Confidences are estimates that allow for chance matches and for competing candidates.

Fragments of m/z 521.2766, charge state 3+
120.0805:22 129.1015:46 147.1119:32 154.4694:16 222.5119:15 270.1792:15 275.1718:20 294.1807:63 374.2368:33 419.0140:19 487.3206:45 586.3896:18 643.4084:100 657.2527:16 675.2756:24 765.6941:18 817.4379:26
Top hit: ITEESDMLGVIVQK
Estimated probability: 99%
Mods: none
Calculated monoisotopic mass: 1560.8069 Da
Precursor error: +0.7 ppm
Share of listed intensity explained: 63%
Backbone bonds with an ion: 7 of 13
Order taken from the database: I1-D6, M7-L8
Marked peaks: {"147.1119": "y1", "275.1718": "y2", "374.2368": "y3", "487.3206": "y4", "586.3896": "y5", "643.4084": "y6", "675.2756": "b6", "129.1015": "y1-H2O", "270.1792": "int. LGV"}

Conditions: Source organism: Caenorhabditis elegans. Recorded for this sample: material: embryos; treatment: heat stress (26 °C); extract: GFP-Trap immunoprecipitation. The sample was digested using trypsin. Recorded with HCD fragmentation (instrument: Orbitrap Exploris 480).